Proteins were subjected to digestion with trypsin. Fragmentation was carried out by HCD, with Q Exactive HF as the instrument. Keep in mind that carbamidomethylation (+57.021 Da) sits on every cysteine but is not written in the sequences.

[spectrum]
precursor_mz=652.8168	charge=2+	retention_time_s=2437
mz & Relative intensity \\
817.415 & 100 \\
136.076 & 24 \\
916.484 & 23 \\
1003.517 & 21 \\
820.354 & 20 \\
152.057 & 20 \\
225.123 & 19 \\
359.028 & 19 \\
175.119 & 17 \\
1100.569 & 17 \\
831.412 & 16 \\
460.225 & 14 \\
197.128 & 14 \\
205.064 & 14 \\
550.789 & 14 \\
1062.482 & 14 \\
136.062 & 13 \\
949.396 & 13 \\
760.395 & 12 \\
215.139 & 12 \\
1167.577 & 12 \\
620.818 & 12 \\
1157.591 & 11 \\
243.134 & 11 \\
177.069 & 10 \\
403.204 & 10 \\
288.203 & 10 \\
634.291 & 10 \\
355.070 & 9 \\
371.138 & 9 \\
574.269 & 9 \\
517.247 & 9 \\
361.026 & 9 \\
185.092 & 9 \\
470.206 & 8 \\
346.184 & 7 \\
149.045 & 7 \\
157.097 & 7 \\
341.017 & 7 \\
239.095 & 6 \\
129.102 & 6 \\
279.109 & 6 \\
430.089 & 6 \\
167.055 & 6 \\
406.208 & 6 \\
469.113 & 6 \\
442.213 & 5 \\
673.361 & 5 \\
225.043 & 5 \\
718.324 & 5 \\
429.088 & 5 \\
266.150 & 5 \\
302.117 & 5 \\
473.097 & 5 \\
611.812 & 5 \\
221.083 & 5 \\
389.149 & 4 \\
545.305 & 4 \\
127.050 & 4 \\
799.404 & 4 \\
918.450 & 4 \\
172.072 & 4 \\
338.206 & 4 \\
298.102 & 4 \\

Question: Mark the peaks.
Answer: 175.119 [y1 +R], 288.203 [y2 +L], 545.305 [y4 +QE], 673.361 [y5 +Q], 760.395 [y6 +S], 817.415 [y7 +G], 916.484 [y8 +V], 1003.517 [y9 +S], 1100.569 [y10 +P], 550.789 [y10^2], 1157.591 [y11 +G], 205.064 [b2 +M[Oxidation]G], 302.117 [b3 +P], 389.149 [b4 +S], 799.404 [y7-18], 371.138 [b4-18], 470.206 [b5-18], 177.069 [a2], 620.818 [precursor-64^2], 129.102 [internal VG-28], 157.097 [internal VG], 185.092 [internal PS], 215.139 [internal EL-28], 225.123 [internal EL-18], 243.134 [internal EL]

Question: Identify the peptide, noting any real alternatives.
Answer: M[Oxidation]GPSVGSQQELR
Estimated confidence: firm

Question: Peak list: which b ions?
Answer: b2, b3 and b4.